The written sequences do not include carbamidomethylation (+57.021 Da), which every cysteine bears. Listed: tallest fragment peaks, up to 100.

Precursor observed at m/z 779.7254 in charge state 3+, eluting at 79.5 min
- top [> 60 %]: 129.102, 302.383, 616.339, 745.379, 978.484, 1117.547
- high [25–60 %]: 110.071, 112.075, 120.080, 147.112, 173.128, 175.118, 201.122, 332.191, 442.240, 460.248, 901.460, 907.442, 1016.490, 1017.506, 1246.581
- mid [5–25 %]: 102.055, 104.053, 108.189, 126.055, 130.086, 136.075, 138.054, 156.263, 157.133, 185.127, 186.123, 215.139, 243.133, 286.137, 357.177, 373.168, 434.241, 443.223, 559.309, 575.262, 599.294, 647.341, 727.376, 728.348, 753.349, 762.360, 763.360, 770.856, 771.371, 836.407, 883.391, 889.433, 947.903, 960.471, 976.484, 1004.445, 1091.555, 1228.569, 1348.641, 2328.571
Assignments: y1+ = 147.11, y3+ = 332.19, y4+ = 460.25, y5+ = 559.31, y6+ = 616.34, y7+ = 745.38, y8+ = 901.46, y9+ = 1016.49, y10+ = 1117.55, y11+ = 1246.58, b2+ = 186.12, b4+ = 434.24, b8+ = 836.41, b9+ = 907.44, b10+ = 978.48, b11+ = 1091.56, y1-H2O+ = 129.10, y1-NH3+ = 130.09, y2-NH3+ = 201.12, y4-NH3+ = 443.22, y7-H2O+ = 727.38, y7-NH3+ = 728.35, y8-H2O++ = 442.24, y11-H2O+ = 1228.57, b9-H2O+ = 889.43, b10-H2O+ = 960.47, int(AI-CO) = 157.13, int(AI) = 185.13, int(IE-CO) = 215.14, int(IE) = 243.13, int(K[+27.9949]E) = 286.14, int(DVAA) = 357.18, int(TDK[+27.9949]) = 373.17, imm. E = 102.06, imm. F = 120.08, y9+ 13C = 1017.51
Hits:
- GKFTTSDVAAIETDK[+27.9949]EGVQNAK, 90%
Mods: formylation on K15 | Chemical formula: C99H161N27O38 | Cleavages seen: 15 of 21 | Species: Mus musculus | Stretches of unproven order: G1-K2, F3-T4, T5-V8, N20-A21

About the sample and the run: The study's record names Mus musculus and Rattus norvegicus. Sample details: material: brain membrane fraction; treatment: none (input membranes); method: Q Exactive HF-X, HCD top25. Peptides were generated by digestion with trypsin. The technique used to fragment the peptides was HCD.